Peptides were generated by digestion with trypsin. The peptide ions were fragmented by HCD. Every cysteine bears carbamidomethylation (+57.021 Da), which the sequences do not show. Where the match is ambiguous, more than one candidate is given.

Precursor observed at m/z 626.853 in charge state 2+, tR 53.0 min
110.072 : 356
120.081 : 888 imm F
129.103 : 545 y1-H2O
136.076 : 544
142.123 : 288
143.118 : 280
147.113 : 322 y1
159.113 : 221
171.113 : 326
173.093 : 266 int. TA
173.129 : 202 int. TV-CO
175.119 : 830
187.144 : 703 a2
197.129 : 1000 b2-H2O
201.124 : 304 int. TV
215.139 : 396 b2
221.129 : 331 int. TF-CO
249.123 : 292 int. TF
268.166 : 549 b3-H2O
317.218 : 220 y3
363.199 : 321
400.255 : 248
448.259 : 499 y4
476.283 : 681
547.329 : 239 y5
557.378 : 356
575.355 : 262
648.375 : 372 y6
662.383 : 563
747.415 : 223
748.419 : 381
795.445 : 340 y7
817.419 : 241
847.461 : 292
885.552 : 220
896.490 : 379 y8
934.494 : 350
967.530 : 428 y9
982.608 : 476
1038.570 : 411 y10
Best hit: LTAATFTVMGLK, confident, 99%
Molecular formula: C57H97N13O16S | Monoisotopic mass: 1251.6897 Da | Share of listed intensity explained: 54% | Bonds covered: 9 of 11 | Organism: Homo sapiens | Measured neutral mass: 1251.691 Da | Stretches of unproven order: L1-T2, G10-L11
Likely co-fragmented peptide: IGLADYALESGGASVISTR, 3+, precursor 627.33. Ions: b2 = 171.113 | y1 = 175.119 | y3 = 363.199 | y4 = 476.283 | y5 = 575.355 | y6 = 662.383 | y9 = 847.461 | y10 = 934.494